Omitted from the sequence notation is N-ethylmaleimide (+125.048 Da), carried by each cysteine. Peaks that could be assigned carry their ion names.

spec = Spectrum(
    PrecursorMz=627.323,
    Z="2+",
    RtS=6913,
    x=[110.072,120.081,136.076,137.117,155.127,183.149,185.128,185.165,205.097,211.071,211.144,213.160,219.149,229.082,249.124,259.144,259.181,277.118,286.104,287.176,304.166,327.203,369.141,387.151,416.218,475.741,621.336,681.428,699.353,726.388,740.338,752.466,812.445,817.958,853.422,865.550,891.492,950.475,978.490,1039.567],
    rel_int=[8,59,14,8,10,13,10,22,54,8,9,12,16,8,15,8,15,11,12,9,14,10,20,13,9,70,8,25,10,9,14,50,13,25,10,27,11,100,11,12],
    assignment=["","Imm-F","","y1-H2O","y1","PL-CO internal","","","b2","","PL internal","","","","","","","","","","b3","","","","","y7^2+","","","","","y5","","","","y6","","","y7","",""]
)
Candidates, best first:
1. FGVPLEEVCK[+8.0142] (very high, 99%)
Elemental formula: C51[13C]6H88N10[15N]2O17S
Calculated monoisotopic mass: 1252.6253 Da
Backbone bonds with an ion: 5 of 9
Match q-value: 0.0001
Source protein: Rho GTPase activating protein at 71E, isoform D (RhoGAP71E, B7Z058)
Species: Drosophila melanogaster
Neutral mass: 1252.631 Da

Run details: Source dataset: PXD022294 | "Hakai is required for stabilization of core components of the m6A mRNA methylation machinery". The sample was taken from Drosophila melanogaster. Sample conditions: strain: S2R+; material: cells; silac mix: Hakai knockdown (heavy) vs lacZ control knockdown (light), forward. The protein sample was treated with trypsin for digestion. Precursors were fragmented using HCD; instrument: Q Exactive Plus.